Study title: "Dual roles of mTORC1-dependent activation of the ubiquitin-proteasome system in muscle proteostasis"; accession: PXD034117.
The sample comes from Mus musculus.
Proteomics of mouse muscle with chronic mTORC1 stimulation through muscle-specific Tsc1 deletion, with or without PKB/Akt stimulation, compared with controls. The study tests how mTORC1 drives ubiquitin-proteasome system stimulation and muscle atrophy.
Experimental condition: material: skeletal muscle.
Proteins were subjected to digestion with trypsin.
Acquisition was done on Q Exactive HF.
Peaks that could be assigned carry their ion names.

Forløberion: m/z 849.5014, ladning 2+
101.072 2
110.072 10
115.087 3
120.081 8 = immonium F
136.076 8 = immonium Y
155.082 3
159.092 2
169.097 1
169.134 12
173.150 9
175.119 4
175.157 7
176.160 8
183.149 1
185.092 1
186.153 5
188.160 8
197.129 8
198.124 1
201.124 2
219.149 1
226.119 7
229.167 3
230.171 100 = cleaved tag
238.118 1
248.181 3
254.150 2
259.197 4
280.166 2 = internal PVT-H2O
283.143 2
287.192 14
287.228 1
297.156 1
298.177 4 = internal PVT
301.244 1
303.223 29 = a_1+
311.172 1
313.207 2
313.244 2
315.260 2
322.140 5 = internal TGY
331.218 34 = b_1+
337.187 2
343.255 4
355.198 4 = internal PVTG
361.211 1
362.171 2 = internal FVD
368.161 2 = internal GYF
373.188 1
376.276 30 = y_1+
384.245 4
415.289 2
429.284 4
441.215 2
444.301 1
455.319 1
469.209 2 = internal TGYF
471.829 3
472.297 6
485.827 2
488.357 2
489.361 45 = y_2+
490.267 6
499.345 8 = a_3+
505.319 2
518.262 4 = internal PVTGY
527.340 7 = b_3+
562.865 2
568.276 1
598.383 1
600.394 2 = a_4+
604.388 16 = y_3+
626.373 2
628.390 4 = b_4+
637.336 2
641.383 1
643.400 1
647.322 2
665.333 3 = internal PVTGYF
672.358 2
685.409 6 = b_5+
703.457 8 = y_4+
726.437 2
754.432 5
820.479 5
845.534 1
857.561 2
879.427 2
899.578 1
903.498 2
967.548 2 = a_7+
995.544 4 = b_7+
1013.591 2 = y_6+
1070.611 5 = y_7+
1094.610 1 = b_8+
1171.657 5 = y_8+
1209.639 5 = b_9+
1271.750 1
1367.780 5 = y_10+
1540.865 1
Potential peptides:
1. (+229.16)-TPVTGYFVDLK(+229.16), 99%
Calculated mass: 1696.9806 Da
Error: +4.5 ppm
Share of listed intensity explained: 63%
Bonds covered: 8 of 10
Taxon: Mus musculus
Stretches of unproven order: P2-V3, Y6-F7